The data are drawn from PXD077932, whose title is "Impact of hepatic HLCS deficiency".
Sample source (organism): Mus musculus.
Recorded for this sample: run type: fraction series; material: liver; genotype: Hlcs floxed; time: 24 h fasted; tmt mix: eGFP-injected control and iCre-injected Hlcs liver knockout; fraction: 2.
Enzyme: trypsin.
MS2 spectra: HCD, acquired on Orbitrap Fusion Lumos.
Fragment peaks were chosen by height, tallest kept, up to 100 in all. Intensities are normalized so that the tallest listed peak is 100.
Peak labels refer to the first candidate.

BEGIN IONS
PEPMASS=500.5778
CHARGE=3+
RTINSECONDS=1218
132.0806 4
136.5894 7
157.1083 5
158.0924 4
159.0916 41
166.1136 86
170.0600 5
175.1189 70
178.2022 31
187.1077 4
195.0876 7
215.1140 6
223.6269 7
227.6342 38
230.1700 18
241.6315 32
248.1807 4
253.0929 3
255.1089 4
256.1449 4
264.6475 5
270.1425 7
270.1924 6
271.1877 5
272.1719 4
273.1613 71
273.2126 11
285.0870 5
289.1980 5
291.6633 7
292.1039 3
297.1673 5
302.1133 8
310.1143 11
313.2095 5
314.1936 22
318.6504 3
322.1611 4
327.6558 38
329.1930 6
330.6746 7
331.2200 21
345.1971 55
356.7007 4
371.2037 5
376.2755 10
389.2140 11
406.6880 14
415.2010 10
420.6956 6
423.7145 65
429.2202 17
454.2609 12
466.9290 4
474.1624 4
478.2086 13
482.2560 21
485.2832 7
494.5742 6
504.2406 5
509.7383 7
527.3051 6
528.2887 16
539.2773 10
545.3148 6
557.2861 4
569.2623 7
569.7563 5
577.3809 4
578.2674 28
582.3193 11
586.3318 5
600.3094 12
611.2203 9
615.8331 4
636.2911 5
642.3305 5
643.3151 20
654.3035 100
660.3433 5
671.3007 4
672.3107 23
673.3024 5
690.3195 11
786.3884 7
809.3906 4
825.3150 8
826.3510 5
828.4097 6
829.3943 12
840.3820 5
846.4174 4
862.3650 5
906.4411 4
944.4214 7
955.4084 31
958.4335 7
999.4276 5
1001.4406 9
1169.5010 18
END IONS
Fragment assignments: 157.11 y(1)-H2O; 158.09 y(1)-NH3; 159.09 W immonium; 166.11 y(2) 2+; 175.12 y(1); 195.09 internal HG; 215.11 y(3)-NH3 2+; 223.63 y(3) 2+; 230.17 cleaved tag; 241.63 b(2) 2+; 264.65 y(4)-NH3 2+; 270.14 b(3) 2+; 273.16 y(4) 2+; 302.11 internal DW; 310.11 internal HGD; 313.21 y(2)-H2O; 314.19 y(2)-NH3; 318.65 b(4)-H2O 2+; 322.16 y(5)-NH3 2+; 327.66 b(4) 2+; 330.67 y(5) 2+; 331.22 y(2); 345.20 b(1); 371.20 internal VDR; 415.20 y(6)-NH3 2+; 420.70 b(5) 2+; 423.71 y(6) 2+; 429.22 y(3)-NH3; 454.26 a(2); 474.16 internal GDWD; 478.21 b(6) 2+; 482.26 b(2); 494.57 precursor-H2O 3+; 509.74 y(8) 2+; 527.31 y(4)-H2O; 528.29 y(4)-NH3; 539.28 b(3); 545.31 y(4); 569.26 y(9)-H2O 2+; 569.76 y(9)-NH3 2+; 578.27 y(9) 2+; 636.29 b(4)-H2O; 642.33 y(5)-H2O; 643.32 y(5)-NH3; 654.30 b(4); 660.34 y(5); 828.41 y(6)-H2O; 829.39 y(6)-NH3; 840.38 b(5); 846.42 y(6); 944.42 y(7)-NH3; 955.41 b(6); 1001.44 y(8)-NH3; 1169.50 b(8)
Assignment: [TMT6plex]-DHGDWDVDRR
Conf.: 99%
PTMs: a TMT 6/10/11-plex tag on the N-terminus | Elemental formula: C60[13C]4H95N20[15N]O21 | Precursor error: -0.0 ppm | Bond coverage: 9 of 9 | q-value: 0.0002 | Source protein: Protein CREG1 (Creg1, O88668) | Position in protein: 36-45 | Taxon: Mus musculus | Measured neutral mass: 1498.712 Da | Residues the ladder does not order: none